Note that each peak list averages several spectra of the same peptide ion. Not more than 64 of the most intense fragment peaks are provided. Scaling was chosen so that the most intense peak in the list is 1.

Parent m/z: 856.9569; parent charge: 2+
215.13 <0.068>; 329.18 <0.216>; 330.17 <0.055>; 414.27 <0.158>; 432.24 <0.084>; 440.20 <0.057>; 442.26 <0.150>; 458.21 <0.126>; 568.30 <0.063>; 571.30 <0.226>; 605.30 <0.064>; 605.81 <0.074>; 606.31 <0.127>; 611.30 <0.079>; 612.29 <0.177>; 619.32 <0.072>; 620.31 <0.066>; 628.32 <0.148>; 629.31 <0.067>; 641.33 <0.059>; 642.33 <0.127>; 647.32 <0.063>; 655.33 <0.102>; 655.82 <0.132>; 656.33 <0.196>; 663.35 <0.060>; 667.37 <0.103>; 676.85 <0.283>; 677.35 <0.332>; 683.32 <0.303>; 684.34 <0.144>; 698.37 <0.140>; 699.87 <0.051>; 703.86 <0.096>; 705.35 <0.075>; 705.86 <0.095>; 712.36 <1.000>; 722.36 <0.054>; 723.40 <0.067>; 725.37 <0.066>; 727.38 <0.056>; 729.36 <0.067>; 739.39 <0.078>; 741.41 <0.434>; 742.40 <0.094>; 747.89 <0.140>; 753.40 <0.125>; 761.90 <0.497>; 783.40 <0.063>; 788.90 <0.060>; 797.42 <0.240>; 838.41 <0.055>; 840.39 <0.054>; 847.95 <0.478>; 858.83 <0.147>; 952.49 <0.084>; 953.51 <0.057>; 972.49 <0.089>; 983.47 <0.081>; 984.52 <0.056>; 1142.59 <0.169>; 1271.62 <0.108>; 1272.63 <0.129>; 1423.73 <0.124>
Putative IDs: {"ITNIEGIDKPEAAAVAT": "high"}
Calculated mass: 1711.8992 Da | Intensity explained: 65% | Cleavages seen: 13 of 16 | Order not shown by the fragments: I1-T2, D8-K9, P10-E11
Fragment annotation:
* 712.36 = b_14^2
* 761.90 = b_15^2
* 847.95 = precursor-H2O^2
* 741.41 = b_7
* 677.35 = b_13^2 iso1
* 676.85 = b_13^2
* 797.42 = b_16^2
* 571.30 = b_5
* 329.18 = b_3
* 1142.59 = y_12
* 414.27 = a_4
* 442.26 = b_4
* 628.32 = b_6
* 1272.63 = y_13 iso1
* 458.21 = internal TNIE
* 1423.73 = b_14
* 1271.62 = y_13
* 703.86 = b_14-NH3^2
* 742.40 = b_7 iso1
* 972.49 = y_10
* 432.24 = y_5
* 611.30 = b_6-NH3
* 605.81 = b_11^2
* 215.13 = b_2
* 629.31 = b_6 iso1
* 723.40 = b_7-H2O
* 729.36 = y_8
* 788.90 = b_16-NH3^2
* 641.33 = b_12^2
* 984.52 = b_9
* 330.17 = b_3 iso1
* 838.41 = b_8-H2O

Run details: The biological material was derived from Zea mays. How were the ions fragmented? By CID.